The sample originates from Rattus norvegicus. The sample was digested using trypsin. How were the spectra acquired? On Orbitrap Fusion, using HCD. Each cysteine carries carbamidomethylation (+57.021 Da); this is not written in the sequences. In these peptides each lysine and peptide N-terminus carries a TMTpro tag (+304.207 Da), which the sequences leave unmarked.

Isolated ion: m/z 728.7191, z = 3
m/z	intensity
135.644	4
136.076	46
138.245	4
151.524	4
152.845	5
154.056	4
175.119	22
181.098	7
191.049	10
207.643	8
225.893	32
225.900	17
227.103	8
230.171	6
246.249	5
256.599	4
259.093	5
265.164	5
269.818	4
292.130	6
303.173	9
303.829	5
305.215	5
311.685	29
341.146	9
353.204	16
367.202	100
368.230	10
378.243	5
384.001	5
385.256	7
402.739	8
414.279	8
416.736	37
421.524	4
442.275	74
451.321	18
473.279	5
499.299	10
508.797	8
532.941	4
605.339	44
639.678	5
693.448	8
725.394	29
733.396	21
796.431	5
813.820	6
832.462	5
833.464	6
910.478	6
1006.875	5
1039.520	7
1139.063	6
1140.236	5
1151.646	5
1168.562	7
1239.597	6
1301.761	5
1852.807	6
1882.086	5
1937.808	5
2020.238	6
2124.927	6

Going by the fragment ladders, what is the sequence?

Precursor: m/z 728.7191; charge: 3+; neutral mass: 2183.135 Da.

Beginning at water plus a proton (19.018), read the y ions from the C-terminus:
y1 175.119: +156.101 = R
y3 385.256: +210.137 = possibly L/I + P (order not shown)
y4 499.299: +114.043 = N
y6 725.394: +226.095 = possibly E + P (order not shown)
y7 796.431: +71.037 = A
y8 910.478: +114.047 = N
y9 1039.520: +129.042 = E
y10 1168.562: +129.042 = E
y11 1239.597: +71.035 = A
Last y ion to MH+: 944.55 = an unread stretch

In the b series, reading runs from the N-terminus and begins at a proton (1.007):
b1 442.275: +441.268 = H with the terminal +304.21
b2 605.339: +163.064 = Y
b3 733.396: +128.057 = Q
b4 832.462: +99.066 = V

The complement of y 1239.597 lies 113.09 from b 832.462: L/I

So far the sequence reads HYQVLAEENA[226.095]N[210.137]R, with masses in place of the unread parts. L = Leu or Ile.

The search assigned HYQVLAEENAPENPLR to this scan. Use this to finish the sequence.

- PE: calculated 226.095, observed 226.095
- PL: calculated 210.137, observed 210.137
The peptide's calculated mass is 2183.130 Da.

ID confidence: secure
Fragment ions:
- y1, 175.12
- y3, 385.26
- y4, 499.30
- y6, 725.39
- y7, 796.43
- y8, 910.48
- y9, 1039.52
- y10, 1168.56
- y11, 1239.60
- b1, 442.28
- b2, 605.34
- b2²⁺, 303.17
- b3, 733.40
- b3²⁺, 367.20
- b4, 832.46
- b4²⁺, 416.74
- b5²⁺, 473.28
- b6²⁺, 508.80
- y3-NH3, 368.23
- a1, 414.28
- int PE, 227.10
- int EE, 259.09
- int YQ, 292.13
- int PEN, 341.15
- Imm-Y, 136.08
- tag ion, 305.22